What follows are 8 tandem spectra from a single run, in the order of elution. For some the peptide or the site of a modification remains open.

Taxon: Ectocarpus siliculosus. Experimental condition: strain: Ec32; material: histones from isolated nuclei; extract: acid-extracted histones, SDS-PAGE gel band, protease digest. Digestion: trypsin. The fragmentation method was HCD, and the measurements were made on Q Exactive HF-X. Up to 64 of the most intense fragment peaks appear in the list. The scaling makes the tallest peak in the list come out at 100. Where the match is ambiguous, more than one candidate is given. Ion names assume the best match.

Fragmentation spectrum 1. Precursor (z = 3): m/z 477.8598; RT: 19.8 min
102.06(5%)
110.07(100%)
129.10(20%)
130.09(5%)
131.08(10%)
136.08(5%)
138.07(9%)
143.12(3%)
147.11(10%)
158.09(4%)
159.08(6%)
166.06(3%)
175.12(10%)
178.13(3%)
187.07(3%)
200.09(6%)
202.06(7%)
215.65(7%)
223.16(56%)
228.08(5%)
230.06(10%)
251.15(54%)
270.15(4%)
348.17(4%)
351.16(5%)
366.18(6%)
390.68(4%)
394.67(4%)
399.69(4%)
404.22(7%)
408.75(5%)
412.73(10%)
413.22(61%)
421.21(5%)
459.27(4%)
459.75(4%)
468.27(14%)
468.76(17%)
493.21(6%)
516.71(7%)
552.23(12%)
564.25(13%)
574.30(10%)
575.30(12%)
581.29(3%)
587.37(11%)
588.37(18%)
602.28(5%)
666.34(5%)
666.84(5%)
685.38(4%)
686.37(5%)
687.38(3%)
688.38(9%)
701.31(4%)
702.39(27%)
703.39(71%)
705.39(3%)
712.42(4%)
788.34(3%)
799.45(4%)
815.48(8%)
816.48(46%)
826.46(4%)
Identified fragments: nothing assigned
Assignment: no peptide assigned
Precursor neutral mass: 1430.558 Da

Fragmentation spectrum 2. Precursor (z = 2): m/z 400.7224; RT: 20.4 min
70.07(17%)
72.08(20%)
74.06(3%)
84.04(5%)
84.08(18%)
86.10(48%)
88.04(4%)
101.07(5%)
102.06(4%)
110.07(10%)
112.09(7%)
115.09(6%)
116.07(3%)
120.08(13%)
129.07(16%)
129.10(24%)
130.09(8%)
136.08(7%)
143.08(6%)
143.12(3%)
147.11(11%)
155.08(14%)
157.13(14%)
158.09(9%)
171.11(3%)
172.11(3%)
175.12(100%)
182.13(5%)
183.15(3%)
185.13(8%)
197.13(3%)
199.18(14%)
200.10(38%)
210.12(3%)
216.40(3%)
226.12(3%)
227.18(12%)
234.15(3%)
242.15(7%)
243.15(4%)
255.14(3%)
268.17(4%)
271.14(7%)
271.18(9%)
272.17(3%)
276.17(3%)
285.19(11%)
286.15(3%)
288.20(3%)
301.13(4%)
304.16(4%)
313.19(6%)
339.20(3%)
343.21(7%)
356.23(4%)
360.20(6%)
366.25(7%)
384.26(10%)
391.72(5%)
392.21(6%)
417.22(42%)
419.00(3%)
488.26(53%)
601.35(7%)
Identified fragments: y1 +R 175.12; y4 +GGA 360.20; y5 +G 417.22; y6 +A 488.26; b2 +AG 129.07; b3 +A 200.10; b4 +L 313.19; y1-NH3 158.09; y3-NH3 286.15; a2 101.07; a3 172.11; a4 285.19; precursor-H2O²⁺ 391.72; precursor-NH3²⁺ 392.21; internal AL-CO 157.13; internal AL 185.13; internal GAL 242.15; immonium L/I 86.10; immonium R-NH3 112.09
Assignment: AGALAGGGAR (0.90)
Monoisotopic mass: 799.4300 Da; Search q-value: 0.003; From protein: Plastid lipid-associated protein/fibrillin conserved domain-containing protein (Esi_0297_0037, D7FVP9); Precursor neutral mass: 799.430 Da; Order not fixed by the main ion series: A1-G2, G7-A9

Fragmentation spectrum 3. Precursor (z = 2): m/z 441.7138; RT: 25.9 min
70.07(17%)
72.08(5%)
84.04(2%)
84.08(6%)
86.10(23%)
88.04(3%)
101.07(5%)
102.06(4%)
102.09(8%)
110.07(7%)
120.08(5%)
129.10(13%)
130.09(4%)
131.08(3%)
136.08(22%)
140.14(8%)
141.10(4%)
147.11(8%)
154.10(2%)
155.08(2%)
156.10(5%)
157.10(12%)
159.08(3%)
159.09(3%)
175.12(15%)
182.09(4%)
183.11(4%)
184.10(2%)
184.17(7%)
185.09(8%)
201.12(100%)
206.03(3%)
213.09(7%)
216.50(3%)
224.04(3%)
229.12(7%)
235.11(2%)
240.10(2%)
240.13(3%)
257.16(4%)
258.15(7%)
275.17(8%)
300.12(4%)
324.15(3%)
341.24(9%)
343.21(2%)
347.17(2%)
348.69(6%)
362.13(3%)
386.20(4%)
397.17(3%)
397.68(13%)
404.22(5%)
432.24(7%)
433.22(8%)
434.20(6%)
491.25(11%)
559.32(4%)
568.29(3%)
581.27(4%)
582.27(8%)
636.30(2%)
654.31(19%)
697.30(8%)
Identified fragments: y1 +K 147.11; y2 +Q 275.17; y4 +SE 491.25; y5 +Y 654.31; b2 +DI 229.12; y1-H2O 129.10; y1-NH3 130.09; y2-H2O 257.16; y2-NH3 258.15; y3-H2O 386.20; y5-H2O 636.30; a1 88.04; a2 201.12; immonium E-H2O 84.04; immonium K-NH3 84.08; immonium L/I 86.10; immonium Q 101.07; immonium E 102.06; immonium Y 136.08
Assignment: DIYSEQK (0.85)
Monoisotopic mass: 881.4131 Da; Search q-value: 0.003; From protein: Heat shock protein 40 (Hsp, D8LFN1); Precursor neutral mass: 881.413 Da; Order not fixed by the main ion series: D1-I2, S4-E5
Probable co-eluting peptide: SPDFSGDR, 2+, precursor 440.69. Ions: y1 175.12; b2 185.09; b3 300.12; y3 347.17; y4 434.20; y5 581.27

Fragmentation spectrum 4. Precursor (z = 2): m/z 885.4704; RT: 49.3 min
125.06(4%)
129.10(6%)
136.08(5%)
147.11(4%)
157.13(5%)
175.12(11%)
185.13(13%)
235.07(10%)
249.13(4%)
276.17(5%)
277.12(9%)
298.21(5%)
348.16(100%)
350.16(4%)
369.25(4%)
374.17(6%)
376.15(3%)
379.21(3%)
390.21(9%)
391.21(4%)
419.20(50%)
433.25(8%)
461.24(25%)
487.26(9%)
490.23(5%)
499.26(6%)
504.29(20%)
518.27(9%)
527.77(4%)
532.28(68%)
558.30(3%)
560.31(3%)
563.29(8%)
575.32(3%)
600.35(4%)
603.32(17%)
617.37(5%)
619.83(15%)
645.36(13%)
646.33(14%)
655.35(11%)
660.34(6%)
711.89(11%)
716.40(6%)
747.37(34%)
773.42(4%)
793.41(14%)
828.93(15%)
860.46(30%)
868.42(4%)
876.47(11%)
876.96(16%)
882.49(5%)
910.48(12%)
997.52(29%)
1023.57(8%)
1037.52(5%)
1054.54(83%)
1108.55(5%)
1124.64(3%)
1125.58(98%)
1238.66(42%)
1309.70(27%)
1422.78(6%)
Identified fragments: nothing assigned
Assignment: unidentified
Precursor neutral mass: 1768.926 Da

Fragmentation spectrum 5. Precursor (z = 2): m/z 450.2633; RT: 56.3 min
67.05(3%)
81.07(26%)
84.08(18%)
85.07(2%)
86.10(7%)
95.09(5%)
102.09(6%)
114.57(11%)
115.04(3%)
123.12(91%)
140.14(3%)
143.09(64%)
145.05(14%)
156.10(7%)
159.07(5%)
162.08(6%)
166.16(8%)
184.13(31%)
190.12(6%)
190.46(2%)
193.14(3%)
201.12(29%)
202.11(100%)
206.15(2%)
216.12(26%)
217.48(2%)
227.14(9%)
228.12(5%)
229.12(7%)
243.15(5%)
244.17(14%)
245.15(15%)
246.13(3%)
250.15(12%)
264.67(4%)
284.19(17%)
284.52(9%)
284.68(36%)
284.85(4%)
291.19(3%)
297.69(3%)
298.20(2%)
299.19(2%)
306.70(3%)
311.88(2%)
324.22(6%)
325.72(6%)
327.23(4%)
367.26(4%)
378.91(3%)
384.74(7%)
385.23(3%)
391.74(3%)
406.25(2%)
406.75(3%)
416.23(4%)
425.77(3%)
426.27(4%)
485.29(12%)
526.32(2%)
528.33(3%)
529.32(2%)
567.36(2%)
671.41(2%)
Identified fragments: nothing assigned
Assignment: none found
Precursor neutral mass: 898.512 Da

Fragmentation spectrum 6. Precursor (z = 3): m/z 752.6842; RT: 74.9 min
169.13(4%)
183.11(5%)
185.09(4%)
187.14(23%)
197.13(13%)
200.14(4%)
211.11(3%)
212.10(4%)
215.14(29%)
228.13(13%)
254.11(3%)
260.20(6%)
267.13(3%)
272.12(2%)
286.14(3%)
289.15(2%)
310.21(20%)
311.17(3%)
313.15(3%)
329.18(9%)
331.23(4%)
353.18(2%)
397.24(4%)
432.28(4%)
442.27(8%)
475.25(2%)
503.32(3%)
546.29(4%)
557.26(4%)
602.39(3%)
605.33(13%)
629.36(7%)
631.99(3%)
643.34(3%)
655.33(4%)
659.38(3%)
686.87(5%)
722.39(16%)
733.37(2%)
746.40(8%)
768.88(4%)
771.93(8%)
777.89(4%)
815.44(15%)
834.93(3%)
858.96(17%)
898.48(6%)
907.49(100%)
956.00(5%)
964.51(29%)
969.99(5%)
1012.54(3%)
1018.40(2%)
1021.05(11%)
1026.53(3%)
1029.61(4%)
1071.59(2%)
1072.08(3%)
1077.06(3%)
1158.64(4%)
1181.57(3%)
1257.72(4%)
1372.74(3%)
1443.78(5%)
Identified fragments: nothing assigned
Assignment: unidentified
Precursor neutral mass: 2255.031 Da
Seems to contain ions of: LTINPSSVADVEGVRDVATALK, 3+, precursor 752.41. Ions: b2 215.14; y2 260.20; y3 331.23; y4 432.28; y5 503.32; y6 602.39; y10 1029.61; y11 1158.64; y12 1257.72; y13 1372.74; y14 1443.78

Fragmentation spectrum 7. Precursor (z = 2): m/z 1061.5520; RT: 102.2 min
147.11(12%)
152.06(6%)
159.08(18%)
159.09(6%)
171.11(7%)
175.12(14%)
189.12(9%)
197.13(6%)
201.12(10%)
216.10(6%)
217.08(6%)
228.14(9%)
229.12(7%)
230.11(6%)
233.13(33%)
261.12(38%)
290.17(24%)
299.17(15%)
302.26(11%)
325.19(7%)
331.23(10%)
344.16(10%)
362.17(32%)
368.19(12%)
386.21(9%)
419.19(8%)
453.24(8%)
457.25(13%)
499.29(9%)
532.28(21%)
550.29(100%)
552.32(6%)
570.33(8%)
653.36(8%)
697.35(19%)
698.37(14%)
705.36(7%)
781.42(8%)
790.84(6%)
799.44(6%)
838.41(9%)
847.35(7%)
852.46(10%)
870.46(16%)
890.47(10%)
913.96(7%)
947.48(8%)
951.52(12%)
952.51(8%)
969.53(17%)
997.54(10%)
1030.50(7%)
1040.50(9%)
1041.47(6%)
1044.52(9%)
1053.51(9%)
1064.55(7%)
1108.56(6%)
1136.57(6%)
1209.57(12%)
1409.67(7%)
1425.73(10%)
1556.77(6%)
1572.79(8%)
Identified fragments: nothing assigned
Assignment: unassigned
Precursor neutral mass: 2121.089 Da

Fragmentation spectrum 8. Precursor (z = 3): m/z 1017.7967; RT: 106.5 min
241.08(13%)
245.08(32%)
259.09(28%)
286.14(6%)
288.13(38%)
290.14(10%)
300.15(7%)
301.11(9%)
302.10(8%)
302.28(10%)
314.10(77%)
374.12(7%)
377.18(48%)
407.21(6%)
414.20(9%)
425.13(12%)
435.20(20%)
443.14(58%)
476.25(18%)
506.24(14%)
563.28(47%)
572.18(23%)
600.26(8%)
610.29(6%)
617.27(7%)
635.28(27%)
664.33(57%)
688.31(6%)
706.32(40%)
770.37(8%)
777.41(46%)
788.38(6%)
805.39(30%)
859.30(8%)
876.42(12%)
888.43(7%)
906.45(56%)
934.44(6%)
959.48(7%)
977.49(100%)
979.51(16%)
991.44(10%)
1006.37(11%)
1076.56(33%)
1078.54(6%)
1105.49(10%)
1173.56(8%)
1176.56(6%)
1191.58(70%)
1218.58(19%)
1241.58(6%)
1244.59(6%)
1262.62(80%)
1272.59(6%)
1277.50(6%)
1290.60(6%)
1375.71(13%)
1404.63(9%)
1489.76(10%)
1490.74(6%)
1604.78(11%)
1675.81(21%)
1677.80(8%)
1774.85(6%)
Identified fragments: nothing assigned
Assignment: unidentified
Precursor neutral mass: 3050.368 Da